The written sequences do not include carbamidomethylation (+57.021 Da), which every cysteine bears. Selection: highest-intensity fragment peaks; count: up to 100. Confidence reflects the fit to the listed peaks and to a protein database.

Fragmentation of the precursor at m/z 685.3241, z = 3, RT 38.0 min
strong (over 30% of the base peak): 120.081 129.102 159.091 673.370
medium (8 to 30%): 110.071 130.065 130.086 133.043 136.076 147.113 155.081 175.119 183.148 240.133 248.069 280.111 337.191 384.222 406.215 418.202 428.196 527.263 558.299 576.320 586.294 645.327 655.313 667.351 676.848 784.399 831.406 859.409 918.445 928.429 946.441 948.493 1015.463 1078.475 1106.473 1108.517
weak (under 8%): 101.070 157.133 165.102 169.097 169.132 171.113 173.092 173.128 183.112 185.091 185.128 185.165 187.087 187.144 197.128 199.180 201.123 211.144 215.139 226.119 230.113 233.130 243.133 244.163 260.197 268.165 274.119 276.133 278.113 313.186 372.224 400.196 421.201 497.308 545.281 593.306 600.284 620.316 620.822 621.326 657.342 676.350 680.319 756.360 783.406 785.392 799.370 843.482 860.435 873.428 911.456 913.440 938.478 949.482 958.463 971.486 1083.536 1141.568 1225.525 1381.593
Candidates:
1) RSSSPASWSCFQPGLCVK (prob. 0.99)
Modified residues: only the fixed ones | Calculated monoisotopic mass: 2052.9510 Da | Precursor error: -0.2 ppm | Intensity explained: 59% | Bonds covered: 9 of 17 | Precursor neutral mass: 2052.950 Da
Assignments:
mz,ion
147.113,y1
406.215,y3
576.320,y5
673.370,y6
337.191,y6++
948.493,y8
1108.517,y9
418.202,b4
586.294,b6
859.409,b8
946.441,b9
1106.473,b10
1381.593,b12
129.102,y1-H2O
130.086,y1-NH3
784.399,y7-NH3
400.196,b4-H2O
655.313,b7-H2O
421.201,b8-H2O++
928.429,b9-H2O
558.299,a6
831.406,a8
918.445,a9
1078.475,a10
155.081,internal-PG
169.097,internal-PA
171.113,internal-GL
185.091,internal-SP
226.119,internal-QP
248.069,internal-SC
268.165,internal-PGL
274.119,internal-SW
276.133,internal-FQ
428.196,internal-PGLC
527.263,internal-PGLCV
101.070,imm(Q)
120.081,imm(F)
133.043,imm(C(cam))
159.091,imm(W)

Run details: Sample conditions: run type: standard. Ion dissociation was performed by HCD. The peptides are synthetic standards.